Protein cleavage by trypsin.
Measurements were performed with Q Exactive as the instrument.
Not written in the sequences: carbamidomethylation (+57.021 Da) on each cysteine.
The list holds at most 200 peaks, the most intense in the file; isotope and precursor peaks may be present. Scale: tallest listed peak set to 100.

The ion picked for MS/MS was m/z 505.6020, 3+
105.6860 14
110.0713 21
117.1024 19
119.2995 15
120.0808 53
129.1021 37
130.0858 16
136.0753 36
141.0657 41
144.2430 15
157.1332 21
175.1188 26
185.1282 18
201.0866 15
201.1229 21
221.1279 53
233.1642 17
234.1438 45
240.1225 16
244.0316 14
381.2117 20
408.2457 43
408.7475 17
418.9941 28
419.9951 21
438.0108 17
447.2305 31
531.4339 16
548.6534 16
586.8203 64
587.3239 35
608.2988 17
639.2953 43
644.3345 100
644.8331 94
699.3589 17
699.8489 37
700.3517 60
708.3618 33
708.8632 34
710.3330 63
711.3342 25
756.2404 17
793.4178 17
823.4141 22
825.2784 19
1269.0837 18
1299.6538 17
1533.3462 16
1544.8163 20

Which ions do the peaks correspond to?
- y11(2+), 644.3345
- y11(2+)+i, 644.8331
- y10(2+), 586.8203
- y12-17(2+)+i, 700.3517
- y7(2+), 408.2457
- y12-17(2+), 699.8489
- y10(2+)+i, 587.3239
- y12(2+)+i, 708.8632
- y12(2+), 708.3618
- y4, 447.2305
- y1, 175.1188
- y12-18(2+), 699.3589
- y7(2+)+i, 408.7475

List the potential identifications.
VQDEIDRVIGQSR [0.99]
Likely co-fragmented peptide: ADLAEEFSK (2+, m/z 505.25): y2 234.1438, y3 381.2117, y5 639.2953, y6 710.3330, y7 823.4141